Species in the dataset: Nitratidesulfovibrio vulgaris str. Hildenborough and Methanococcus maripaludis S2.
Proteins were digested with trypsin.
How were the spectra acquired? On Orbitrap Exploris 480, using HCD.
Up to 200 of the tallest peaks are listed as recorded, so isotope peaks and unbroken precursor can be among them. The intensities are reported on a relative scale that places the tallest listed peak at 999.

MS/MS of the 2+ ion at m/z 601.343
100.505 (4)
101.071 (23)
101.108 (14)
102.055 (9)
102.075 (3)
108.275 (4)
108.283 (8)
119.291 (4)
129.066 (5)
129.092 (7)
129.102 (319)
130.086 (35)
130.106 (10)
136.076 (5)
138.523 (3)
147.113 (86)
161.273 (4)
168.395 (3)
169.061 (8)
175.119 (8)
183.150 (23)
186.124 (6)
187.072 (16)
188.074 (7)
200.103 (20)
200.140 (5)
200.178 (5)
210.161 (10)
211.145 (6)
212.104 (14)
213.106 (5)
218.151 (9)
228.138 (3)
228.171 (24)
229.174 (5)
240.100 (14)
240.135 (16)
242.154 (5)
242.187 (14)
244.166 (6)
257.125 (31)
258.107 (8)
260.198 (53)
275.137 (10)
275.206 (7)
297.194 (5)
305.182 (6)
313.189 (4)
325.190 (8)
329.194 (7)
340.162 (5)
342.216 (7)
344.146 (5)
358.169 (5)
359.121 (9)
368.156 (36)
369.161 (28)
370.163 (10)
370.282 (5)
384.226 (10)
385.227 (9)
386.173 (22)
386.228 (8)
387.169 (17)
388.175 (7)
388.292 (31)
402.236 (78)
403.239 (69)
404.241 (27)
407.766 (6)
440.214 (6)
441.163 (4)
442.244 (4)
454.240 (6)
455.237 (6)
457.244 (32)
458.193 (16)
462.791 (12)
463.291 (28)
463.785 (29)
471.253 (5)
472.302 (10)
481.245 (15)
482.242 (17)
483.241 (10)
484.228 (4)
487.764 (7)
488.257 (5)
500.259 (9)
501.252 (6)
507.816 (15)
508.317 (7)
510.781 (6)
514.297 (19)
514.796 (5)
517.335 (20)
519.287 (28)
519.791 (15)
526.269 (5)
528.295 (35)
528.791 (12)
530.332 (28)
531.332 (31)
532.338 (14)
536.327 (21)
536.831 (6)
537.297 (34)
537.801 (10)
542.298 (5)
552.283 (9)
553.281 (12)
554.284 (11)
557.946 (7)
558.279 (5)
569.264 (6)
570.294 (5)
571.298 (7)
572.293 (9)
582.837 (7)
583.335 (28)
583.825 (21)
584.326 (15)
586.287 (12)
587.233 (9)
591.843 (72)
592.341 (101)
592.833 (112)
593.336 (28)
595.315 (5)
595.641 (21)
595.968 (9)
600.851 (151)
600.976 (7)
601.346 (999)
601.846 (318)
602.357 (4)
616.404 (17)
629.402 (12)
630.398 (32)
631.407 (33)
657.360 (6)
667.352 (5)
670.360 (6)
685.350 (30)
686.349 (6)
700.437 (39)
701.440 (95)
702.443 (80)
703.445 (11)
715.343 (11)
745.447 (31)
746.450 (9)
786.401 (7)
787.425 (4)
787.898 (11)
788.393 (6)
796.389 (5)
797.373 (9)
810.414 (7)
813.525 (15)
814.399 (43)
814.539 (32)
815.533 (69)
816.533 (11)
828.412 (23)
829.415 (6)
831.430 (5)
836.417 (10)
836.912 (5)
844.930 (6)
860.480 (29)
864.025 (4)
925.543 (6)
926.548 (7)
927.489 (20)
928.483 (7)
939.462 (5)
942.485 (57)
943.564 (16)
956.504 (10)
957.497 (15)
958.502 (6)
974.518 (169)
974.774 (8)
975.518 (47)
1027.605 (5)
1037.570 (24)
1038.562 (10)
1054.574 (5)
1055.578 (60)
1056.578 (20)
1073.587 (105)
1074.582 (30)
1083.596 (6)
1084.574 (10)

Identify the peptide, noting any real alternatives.
  KVNDEVEKLK (near certain)

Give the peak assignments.
- 101.108: a1
- 102.055: E immonium
- 129.102: y1-H2O
- 130.086: y1-NH3
- 130.106: y1-H2O isotope
- 147.113: y1
- 200.178: a2
- 210.161: b2-H2O
- 211.145: b2-NH3
- 228.171: b2
- 229.174: b2 isotope
- 242.187: y2-H2O
- 260.198: y2
- 325.190: b3-NH3
- 342.216: b3
- 344.146: internal-DEV
- 359.121: internal-NDE
- 370.282: y3-H2O
- 388.292: y3
- 440.214: b4-NH3
- 457.244: b4
- 458.193: internal-VNDE
- 487.764: y8 2+
- 517.335: y4
- 519.287: b9-H2O 2+
- 519.791: b9-H2O 2+ isotope
- 528.295: b9 2+
- 537.297: y9 2+
- 537.801: y9 2+ isotope
- 569.264: b5-NH3
- 586.287: b5
- 592.341: parent-H2O 2+
- 592.833: parent-NH3 2+
- 593.336: parent-NH3 2+ isotope
- 601.346: parent 2+
- 601.846: parent 2+ isotope
- 616.404: y5
- 657.360: a6
- 667.352: b6-H2O
- 685.350: b6
- 686.349: b6 isotope
- 745.447: y6
- 746.450: y6 isotope
- 786.401: a7
- 796.389: b7-H2O
- 797.373: b7-NH3
- 814.399: b7
- 860.480: y7
- 942.485: b8
- 956.504: y8-H2O
- 957.497: y8-NH3
- 958.502: y8-NH3 isotope
- 974.518: y8
- 975.518: y8 isotope
- 1037.570: b9-H2O
- 1055.578: b9
- 1056.578: b9 isotope
- 1073.587: y9
- 1074.582: y9 isotope

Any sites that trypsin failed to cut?
Missed cleavage count: 2; located after K1 and K8.

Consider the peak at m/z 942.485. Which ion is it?
m/z 942.485 = b8; the first 8 residues (KVNDEVEK), charge 1+.

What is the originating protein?
TPR repeat (MMP0873, Q6LYW2, Methanococcus maripaludis), residues 116 to 125.